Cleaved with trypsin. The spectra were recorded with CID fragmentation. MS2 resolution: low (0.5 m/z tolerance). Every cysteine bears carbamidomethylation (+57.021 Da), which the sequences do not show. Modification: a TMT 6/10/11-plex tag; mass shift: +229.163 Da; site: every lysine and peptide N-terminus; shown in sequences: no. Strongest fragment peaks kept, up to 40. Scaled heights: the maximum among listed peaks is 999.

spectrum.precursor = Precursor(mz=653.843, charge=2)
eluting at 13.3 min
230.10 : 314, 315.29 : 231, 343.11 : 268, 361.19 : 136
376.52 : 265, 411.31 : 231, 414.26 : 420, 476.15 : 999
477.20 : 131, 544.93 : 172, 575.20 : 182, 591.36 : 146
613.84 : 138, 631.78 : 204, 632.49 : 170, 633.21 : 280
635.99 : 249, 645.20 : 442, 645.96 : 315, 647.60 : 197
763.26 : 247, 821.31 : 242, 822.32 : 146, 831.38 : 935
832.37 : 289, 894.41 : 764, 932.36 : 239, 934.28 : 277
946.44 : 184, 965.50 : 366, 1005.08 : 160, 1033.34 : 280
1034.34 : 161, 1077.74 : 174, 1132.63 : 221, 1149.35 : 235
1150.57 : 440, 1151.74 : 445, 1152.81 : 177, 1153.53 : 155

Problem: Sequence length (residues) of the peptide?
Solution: Residue count: 9.

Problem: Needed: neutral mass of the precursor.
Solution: The neutral mass is 1305.671 Da, from (m/z − 1.00728) × 2.

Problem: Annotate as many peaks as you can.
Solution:
mz,ion
831.38,y7
946.44,y8 +D
361.19,b1 +M
476.15,b2 +D
635.99,b3 +C
821.31,b5 +QG
934.28,b6 +L
1033.34,b7 +V
1132.63,b8 +V
645.20,precursor-H2O++
477.20,b2 isotope
822.32,b5 isotope
832.37,y7 isotope
1034.34,b7 isotope

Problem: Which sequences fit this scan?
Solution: MDCQGLVVR 0.99